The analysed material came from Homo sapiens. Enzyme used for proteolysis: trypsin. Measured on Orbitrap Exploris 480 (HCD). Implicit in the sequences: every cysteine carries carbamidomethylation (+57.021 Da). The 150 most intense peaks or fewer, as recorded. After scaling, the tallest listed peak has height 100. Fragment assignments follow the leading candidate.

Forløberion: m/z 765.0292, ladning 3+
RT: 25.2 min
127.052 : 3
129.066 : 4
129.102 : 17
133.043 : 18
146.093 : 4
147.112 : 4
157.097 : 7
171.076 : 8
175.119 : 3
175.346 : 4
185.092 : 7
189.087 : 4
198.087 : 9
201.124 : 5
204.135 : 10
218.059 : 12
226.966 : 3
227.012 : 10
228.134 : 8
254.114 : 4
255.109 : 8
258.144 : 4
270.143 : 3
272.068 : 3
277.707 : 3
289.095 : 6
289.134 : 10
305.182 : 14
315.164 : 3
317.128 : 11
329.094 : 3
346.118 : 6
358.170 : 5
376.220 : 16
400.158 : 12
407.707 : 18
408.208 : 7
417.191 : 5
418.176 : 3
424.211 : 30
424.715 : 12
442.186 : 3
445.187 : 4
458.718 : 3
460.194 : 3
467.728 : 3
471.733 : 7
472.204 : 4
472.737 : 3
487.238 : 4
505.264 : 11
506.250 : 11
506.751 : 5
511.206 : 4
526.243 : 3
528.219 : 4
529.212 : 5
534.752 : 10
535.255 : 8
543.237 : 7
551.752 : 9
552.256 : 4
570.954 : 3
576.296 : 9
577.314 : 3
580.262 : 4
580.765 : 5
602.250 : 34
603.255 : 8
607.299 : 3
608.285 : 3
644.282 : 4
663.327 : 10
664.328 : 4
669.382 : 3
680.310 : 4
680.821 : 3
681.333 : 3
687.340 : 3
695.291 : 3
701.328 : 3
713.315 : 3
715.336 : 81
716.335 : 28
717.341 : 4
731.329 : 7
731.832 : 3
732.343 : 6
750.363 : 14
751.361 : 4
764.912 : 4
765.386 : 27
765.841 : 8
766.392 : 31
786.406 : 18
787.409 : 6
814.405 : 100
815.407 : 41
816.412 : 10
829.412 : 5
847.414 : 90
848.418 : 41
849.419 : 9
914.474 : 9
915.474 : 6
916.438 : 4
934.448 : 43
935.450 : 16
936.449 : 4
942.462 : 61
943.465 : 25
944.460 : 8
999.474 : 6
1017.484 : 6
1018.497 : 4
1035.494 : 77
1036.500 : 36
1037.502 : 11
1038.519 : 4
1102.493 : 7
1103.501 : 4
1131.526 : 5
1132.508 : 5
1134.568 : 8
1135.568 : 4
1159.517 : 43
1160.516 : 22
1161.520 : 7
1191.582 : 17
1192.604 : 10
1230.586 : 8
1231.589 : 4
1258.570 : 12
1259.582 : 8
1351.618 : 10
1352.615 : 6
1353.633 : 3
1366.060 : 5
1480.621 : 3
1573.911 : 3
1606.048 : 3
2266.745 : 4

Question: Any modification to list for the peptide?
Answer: No, none to report.

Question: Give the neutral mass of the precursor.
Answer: By the relation M = (m/z − 1.00728) × 3, M is 2292.066 Da.

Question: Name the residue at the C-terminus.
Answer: K (lysine).

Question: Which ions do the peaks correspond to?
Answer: 147.112: y1 +K, 204.135: y2 +G, 305.182: y3 +T, 376.220: y4 +A, 505.264: y5 +E, 576.296: y6 +A, 663.327: y7 +S, 750.363: y8 +S, 847.414: y9 +P, 424.211: y9²⁺, 934.448: y10 +S, 467.728: y10²⁺, 1035.494: y11 +T, 1134.568: y12 +V, 1191.582: y13 +G, 1351.618: y14 +C, 602.250: b5, 715.336: b6 +L, 358.170: b6²⁺, 814.405: b7 +V, 407.707: b7²⁺, 942.462: b8 +Q, 471.733: b8²⁺, 1102.493: b9 +C, 551.752: b9²⁺, 1159.517: b10 +G, 580.262: b10²⁺, 1258.570: b11 +V, 680.310: b12²⁺ +T, 129.102: y1-H2O, 732.343: y8-H2O, 829.412: y9-H2O, 916.438: y10-H2O, 458.718: y10-H2O²⁺, 1017.484: y11-H2O, 731.329: y15-H2O²⁺, 543.237: b9-NH3²⁺, 687.340: a6, 786.406: a7, 914.474: a8, 1131.526: a10, 1230.586: a11, 157.097: internal GV, 171.076: internal TS-H2O, 185.092: internal SP, 189.087: internal TS, 201.124: internal VT, 218.059: internal CG, 228.134: internal VQ, 258.144: internal GVT, 289.095: internal QC, 317.128: internal CGV, 346.118: internal QCG, 418.176: internal CGVT, 445.187: internal VQCG, 472.204: internal PSSAE, 133.043: imm C(cam), 408.208: b7²⁺ iso1, 424.715: y9²⁺ iso1, 552.256: b9²⁺ iso1, 580.765: b10²⁺ iso1, 603.255: b5 iso1, 664.328: y7 iso1, 716.335: b6 iso1, 717.341: b6 iso2, 731.832: y15-H2O²⁺ iso1, 751.361: y8 iso1, 787.409: a7 iso1, 815.407: b7 iso1, 816.412: b7 iso2, 848.418: y9 iso1, 849.419: y9 iso2, 915.474: a8 iso1, 935.450: y10 iso1, 936.449: y10 iso2, 943.465: b8 iso1, 1036.500: y11 iso1, 1037.502: y11 iso2, 1103.501: b9 iso1, 1135.568: y12 iso1, 1160.516: b10 iso1, 1161.520: b10 iso2, 1231.589: a11 iso1, 1259.582: b11 iso1, 1352.615: y14 iso1

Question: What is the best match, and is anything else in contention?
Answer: RQDSDLVQCGVTSPSSAEATGK 99%

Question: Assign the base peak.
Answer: m/z 814.405 is b7: the first 7 residues (RQDSDLV), charge 1+.

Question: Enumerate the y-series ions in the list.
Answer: y1, y2, y3, y4, y5, y6, y7, y8, y9, y10, y11, y12, y13 and y14.